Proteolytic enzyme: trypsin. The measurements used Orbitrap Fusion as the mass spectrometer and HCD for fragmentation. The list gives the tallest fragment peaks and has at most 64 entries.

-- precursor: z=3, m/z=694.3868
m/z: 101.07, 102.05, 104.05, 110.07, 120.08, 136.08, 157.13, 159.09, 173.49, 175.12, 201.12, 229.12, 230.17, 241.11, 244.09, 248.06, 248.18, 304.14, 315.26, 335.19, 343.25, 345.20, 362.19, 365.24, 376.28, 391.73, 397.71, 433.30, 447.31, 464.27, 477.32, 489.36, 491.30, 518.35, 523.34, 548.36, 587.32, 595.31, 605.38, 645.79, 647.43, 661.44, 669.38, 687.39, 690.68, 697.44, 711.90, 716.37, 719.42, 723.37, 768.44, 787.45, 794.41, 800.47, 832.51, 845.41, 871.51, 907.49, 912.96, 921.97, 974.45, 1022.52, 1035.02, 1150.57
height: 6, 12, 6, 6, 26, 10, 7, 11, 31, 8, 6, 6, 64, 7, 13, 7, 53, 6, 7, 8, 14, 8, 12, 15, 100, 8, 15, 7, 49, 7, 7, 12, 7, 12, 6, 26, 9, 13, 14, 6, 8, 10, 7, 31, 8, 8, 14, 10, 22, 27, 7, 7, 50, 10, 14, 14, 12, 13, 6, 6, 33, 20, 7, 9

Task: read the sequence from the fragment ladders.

In neutral form, the 3+ precursor at m/z 694.3868 has a mass of 2080.139 Da.

Series: y; read from: C-terminus; start: water plus a proton (19.018):
y1 376.28: +357.26 = K(+229.16)
y2 447.31: +71.03 = A
y3 518.35: +71.04 = A
y4 605.38: +87.03 = S
y5 719.42: +114.04 = N
y6 832.51: +113.09 = L/I
Beyond the last y ion, up to the whole peptide (MH+): 1248.64 = a stretch of undetermined residues

b series | from N-terminus | start H+ (1.007):
b2 464.27: +463.26 = possibly A + Y, or F + S, or H + P, after taking off the terminal +229.16
b3 595.31: +131.04 = M
b4 723.37: +128.06 = Q
b5 794.41: +71.04 = A
b6 907.49: +113.08 = L/I
b7 1022.52: +115.03 = D
b8 1150.57: +128.05 = Q

From b 1150.57, y 832.51 and the neutral mass: 99.07 = V

Result: [gap 463.26]MQALDQVLNSAAK[TMT6plex], incomplete where a mass is shown. L = Leu or Ile.

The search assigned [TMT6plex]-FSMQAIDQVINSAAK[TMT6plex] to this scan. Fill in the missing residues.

463.26: [TMT6plex]-FS, 463.263 by calculation
Its calculated mass is 2080.139 Da, and the precursor gives 2080.139.

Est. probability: 0.99
Peak labels: 101.07 is immonium Q, 104.05 is immonium M, 120.08 is immonium F, 230.17 is intact tag, 376.28 is y1, 447.31 is y2, 464.27 is b2, 518.35 is y3, 595.31 is b3, 605.38 is y4, 719.42 is y5, 723.37 is b4, 794.41 is b5, 832.51 is y6, 907.49 is b6, 1022.52 is b7, 1150.57 is b8